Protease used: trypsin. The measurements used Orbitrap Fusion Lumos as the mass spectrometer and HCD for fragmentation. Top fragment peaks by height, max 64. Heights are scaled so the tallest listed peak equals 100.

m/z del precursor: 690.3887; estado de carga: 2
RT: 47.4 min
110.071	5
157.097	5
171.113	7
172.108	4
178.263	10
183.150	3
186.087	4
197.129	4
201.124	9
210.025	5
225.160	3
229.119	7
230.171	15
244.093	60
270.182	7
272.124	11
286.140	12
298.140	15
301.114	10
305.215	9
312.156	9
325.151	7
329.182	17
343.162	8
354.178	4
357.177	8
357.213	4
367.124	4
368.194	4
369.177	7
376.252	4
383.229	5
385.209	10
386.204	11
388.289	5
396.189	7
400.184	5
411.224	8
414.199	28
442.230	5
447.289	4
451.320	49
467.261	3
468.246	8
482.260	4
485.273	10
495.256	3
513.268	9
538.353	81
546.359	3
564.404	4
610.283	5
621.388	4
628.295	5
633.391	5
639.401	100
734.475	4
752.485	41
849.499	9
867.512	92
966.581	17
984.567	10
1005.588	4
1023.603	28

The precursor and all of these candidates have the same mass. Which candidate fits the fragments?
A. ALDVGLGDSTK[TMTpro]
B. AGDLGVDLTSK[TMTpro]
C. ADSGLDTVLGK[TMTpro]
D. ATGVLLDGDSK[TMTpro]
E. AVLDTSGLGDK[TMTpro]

B, peptide AGDLGVDLTSK[TMTpro]. Counting the matched b and y ions gives 2 for A, 12 for B, 1 for C, 3 for D and 2 for E.

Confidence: very strong, 99%
Peak identities:
internal GV: 157.097
internal LG: 171.113
internal DL-CO: 201.124
internal DL: 229.119
b(3): 244.093
internal LGV: 270.182
internal GVD: 272.124
internal GDL: 286.140
intact tag: 305.215
a(4): 329.182
internal GDLG: 343.162
b(4): 357.177
internal DLGV: 385.209
a(5): 386.204
b(5)-H2O: 396.189
b(5): 414.199
y(1): 451.320
a(6): 485.273
b(6)-H2O: 495.256
b(6): 513.268
y(2): 538.353
b(7)-H2O: 610.283
y(3)-H2O: 621.388
b(7): 628.295
y(3): 639.401
y(4)-H2O: 734.475
y(4): 752.485
y(5)-H2O: 849.499
y(5): 867.512
y(6): 966.581
y(7)-H2O: 1005.588
y(7): 1023.603